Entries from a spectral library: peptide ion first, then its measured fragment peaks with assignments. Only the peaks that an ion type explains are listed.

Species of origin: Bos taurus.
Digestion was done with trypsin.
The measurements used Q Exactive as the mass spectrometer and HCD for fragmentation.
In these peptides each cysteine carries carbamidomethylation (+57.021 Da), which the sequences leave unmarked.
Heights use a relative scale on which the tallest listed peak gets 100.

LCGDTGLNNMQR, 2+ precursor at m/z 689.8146
{175.12, 45} [y1]
{246.13, 11} [a2]
{274.12, 32} [b2]
{286.15, 10} [y2-NH3]
{303.18, 12} [y2]
{333.09, 15} [int(CGD)]
{434.22, 11} [y3]
{624.76, 44} [y11-NH3(2+)]
{633.27, 14} [y11(2+)]
{662.31, 35} [y5]
{680.82, 12} [parent-H2O(2+)]
{775.39, 12} [y6]
{832.41, 41} [y7]
{933.46, 41} [y8]
{1048.49, 17} [y9]
{1105.50, 100} [y10]
P(correct): 99%

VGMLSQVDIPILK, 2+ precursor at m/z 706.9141
{147.11, 39} [y1]
{260.20, 20} [y2]
{288.14, 53} [b3]
{470.33, 100} [y4]
{583.42, 31} [y5]
{698.44, 44} [y6]
{797.51, 44} [y7]
{925.57, 24} [y8]
{1012.60, 94} [y9]
{1125.69, 24} [y10]
P(correct): 99%